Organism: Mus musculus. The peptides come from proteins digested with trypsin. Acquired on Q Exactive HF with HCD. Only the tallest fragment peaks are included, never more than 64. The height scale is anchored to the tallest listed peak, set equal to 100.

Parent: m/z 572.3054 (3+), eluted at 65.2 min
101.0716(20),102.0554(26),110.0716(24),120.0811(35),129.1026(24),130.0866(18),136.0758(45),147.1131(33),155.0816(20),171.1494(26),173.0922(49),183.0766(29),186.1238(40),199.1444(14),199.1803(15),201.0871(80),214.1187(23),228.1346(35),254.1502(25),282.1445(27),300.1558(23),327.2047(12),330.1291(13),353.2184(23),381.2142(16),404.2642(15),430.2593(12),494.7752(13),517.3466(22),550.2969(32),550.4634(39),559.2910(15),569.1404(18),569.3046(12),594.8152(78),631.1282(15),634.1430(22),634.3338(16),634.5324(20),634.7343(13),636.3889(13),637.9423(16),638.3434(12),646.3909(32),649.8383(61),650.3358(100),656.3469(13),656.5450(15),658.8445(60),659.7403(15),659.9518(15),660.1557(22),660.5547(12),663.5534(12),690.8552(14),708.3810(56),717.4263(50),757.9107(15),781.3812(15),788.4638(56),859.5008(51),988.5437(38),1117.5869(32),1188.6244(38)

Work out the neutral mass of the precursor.
1713.894 Da, which is the difference m/z − 1.00728 multiplied by 3.

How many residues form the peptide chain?
Residue count: 16.

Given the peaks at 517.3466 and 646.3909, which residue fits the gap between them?
The residue matching the gap of 129.0443 is glutamate (E), residue mass 129.0426.

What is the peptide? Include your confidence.
EAVVQAEEAAAEITRK
Est. probability: 99%

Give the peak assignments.
ion	m/z
y(12)-17(2+)	650.3358
b(2)	201.0871
y(11)(2+)	594.8152
y(12)-18(2+)	649.8383
y(12)(2+)	658.8445
y(7)	788.4638
y(13)(2+)	708.3810
y(8)	859.5008
y(6)	717.4263
a(2)	173.0922
y(9)	988.5437
y(11)	1188.6244
int(VQ)	228.1346
y(1)	147.1131
y(5)	646.3909
y(10)	1117.5869
y(10)-18(2+)	550.2969
b(2)-18	183.0766
b(3)-18	282.1445
a(1)	102.0554
int(VV-28)	171.1494
y(1)-18	129.1026
b(3)	300.1558
int(AAA)	214.1187
y(4)	517.3466
Q immonium	101.0716
y(1)-17	130.0866
b(4)-18	381.2142
y(3)	404.2642
y(14)(2+)	757.9107
y(10)(2+)	559.2910
int(VV)	199.1444
y(9)(2+)	494.7752
int(AEE)	330.1291
int(VVQ)	327.2047